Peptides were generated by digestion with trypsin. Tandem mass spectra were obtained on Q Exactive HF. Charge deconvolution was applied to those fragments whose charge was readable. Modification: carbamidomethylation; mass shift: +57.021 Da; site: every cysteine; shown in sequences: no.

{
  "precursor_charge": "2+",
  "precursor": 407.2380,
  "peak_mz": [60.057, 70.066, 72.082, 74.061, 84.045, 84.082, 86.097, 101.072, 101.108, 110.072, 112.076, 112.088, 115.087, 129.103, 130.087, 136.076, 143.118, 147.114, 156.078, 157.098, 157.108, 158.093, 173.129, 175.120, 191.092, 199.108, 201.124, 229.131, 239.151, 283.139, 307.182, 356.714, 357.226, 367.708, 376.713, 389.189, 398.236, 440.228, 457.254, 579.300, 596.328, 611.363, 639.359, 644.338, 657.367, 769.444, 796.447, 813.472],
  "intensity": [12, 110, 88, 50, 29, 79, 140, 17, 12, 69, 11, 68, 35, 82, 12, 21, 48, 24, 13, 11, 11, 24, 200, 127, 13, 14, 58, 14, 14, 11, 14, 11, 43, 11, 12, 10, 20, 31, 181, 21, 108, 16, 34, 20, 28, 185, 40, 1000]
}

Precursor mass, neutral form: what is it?
First m/z − 1.00728, then × 2: 812.461 Da.

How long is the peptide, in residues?
The peptide is 7 residues long.

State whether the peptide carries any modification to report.
None to report.

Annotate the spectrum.
70.066: imm. P, 72.082: imm. V, 74.061: a1, 84.045: imm. Q-NH3, 101.072: imm. Q, 112.088: imm. R-NH3, 157.108: y1-H2O, 158.093: y1-NH3, 173.129: a2, 175.120: y1, 201.124: b2, 229.131: y4 2+, 283.139: internal PGQ, 307.182: y5 2+, 356.714: y6 2+, 357.226: b3, 398.236: parent-H2O 2+, 440.228: y4-NH3, 457.254: y4, 596.328: y5-NH3, 611.363: a6, 639.359: b6, 813.472: parent

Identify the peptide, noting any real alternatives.
TVRPGQR (fairly high)

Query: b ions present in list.
b2, b3 and b6.